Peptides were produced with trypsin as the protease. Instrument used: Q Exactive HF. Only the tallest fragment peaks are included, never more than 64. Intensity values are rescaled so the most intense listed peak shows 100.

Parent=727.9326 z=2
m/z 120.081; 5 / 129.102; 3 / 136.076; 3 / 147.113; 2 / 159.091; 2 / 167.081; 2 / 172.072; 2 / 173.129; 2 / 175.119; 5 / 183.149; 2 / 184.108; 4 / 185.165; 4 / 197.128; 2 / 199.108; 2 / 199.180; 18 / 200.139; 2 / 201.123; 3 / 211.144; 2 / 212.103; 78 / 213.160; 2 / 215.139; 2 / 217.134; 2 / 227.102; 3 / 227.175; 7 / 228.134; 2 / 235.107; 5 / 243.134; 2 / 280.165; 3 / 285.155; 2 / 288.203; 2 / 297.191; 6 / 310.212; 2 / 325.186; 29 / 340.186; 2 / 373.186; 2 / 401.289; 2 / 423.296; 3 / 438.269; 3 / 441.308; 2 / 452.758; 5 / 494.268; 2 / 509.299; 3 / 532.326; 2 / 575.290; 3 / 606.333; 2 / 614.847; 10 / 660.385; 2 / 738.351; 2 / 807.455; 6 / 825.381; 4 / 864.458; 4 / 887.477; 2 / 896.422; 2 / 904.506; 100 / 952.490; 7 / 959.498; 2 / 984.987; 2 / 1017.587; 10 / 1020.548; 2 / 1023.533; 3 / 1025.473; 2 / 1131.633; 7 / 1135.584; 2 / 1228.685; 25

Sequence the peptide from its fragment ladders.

The 2+ precursor at m/z 727.9326 corresponds to a neutral mass of 1453.851 Da.

The y ions, taken from the C-terminus, build up from water plus a proton (19.018):
y1 175.119: +156.101 = R
y2 288.203: +113.084 = L/I
y3 401.289: +113.086 = L/I
y4 532.326: +131.037 = M
y5 660.385: +128.059 = Q
y6 807.455: +147.070 = F
y7 904.506: +97.051 = P
y8 1017.587: +113.081 = L/I
y9 1131.633: +114.046 = N
y10 1228.685: +97.052 = P
Step from the last y ion to MH+: 226.17 = maybe L/I + L/I

Starting from a proton (1.007), the b series reads from the N-terminus:
b2 227.175: +226.168 = maybe L/I + L/I
b4 438.269: +211.094 = maybe N + P; order not shown

Sequence with mass gaps: <226.168>PNLPFQMLLR. L is written for L/I.

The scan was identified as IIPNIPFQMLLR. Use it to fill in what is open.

226.168 = II (calculated 226.168)
The whole peptide comes to 1453.848 Da, against 1453.851 measured.

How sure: very high, 99%
Ion assignments:
* 120.081 = imm. F
* 175.119 = y1
* 183.149 = IP-CO internal
* 184.108 = PN-CO internal
* 199.180 = a2
* 200.139 = NI-CO internal
* 211.144 = IP internal
* 212.103 = PN internal
* 227.175 = b2
* 228.134 = NI internal
* 288.203 = y2
* 325.186 = IPN internal
* 373.186 = PFQ internal
* 401.289 = y3
* 438.269 = b4
* 452.758 = y7^2
* 509.299 = y8^2
* 532.326 = y4
* 606.333 = y10-NH3^2
* 614.847 = y10^2
* 660.385 = y5
* 807.455 = y6
* 887.477 = y7-NH3
* 904.506 = y7
* 1017.587 = y8
* 1131.633 = y9
* 1228.685 = y10
Looks chimeric with: STGVALAVATGLLEASYANTGGR [z=3] - y6 575.290, y7 738.351, y8 825.381, y9 896.422